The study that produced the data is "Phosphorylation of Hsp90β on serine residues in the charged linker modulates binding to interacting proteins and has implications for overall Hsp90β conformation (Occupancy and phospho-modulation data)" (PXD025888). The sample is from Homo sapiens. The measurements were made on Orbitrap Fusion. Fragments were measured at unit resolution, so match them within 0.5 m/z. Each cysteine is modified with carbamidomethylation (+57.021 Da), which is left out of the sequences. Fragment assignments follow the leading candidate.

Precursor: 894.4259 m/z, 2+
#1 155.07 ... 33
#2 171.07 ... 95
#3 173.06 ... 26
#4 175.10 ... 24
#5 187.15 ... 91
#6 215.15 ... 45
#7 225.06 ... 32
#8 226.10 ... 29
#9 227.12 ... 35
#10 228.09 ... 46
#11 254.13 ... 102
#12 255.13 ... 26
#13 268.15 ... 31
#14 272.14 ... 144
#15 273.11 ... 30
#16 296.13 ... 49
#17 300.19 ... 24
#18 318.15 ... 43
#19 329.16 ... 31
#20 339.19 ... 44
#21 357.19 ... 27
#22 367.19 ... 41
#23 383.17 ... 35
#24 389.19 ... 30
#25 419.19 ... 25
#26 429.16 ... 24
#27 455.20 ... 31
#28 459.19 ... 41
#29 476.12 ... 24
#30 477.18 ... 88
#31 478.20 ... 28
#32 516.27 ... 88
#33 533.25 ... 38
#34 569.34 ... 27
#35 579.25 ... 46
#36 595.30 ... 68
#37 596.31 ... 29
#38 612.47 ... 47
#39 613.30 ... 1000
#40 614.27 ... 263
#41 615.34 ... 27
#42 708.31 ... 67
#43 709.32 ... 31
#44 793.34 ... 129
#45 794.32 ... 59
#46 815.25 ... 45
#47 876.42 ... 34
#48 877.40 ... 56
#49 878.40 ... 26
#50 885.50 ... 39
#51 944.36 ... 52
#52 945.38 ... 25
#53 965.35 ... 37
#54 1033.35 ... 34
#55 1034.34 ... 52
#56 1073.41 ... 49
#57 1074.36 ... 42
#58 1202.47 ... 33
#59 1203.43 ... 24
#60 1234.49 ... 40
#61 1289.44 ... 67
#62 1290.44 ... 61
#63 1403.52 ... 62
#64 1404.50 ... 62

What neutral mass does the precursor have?
1786.837 Da = 2 × (m/z − 1.00728).

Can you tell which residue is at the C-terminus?
K, lysine.

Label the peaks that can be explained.
| m/z | ion |
|---|---|
| 155.07 | y1 +K(+8) |
| 318.15 | y2 +Y |
| 419.19 | y3 +T |
| 516.27 | y4 +P |
| 613.30 | y5 +P |
| 815.25 | y7 +SD |
| 944.36 | y8 +E |
| 1073.41 | y9 +E |
| 1202.47 | y10 +E |
| 1289.44 | y11 +S |
| 1403.52 | y12 +N |
| 171.07 | b2 +VA |
| 272.14 | b3 +T |
| 300.19 | y2-18 |
| 595.30 | y5-18 |
| 254.13 | b3-18 |
| 367.19 | b4-18 |
| 569.34 | b6-17 |
| 357.19 | a4 |
| 885.50 | p-18^2 |
| 614.27 | y5+i |
| 1203.43 | y10+i |
| 1290.44 | y11+i |
| 1404.50 | y12+i |

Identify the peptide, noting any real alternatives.
VATLNSEEESDPPTYK(+8)
Chance of being right: 0.99

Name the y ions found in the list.
y1, y2, y3, y4, y5, y7, y8, y9, y10, y11 and y12.

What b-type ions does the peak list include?
b2 and b3.

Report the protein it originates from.
Vigilin (HDLBP, Q00341), residues 26 to 41.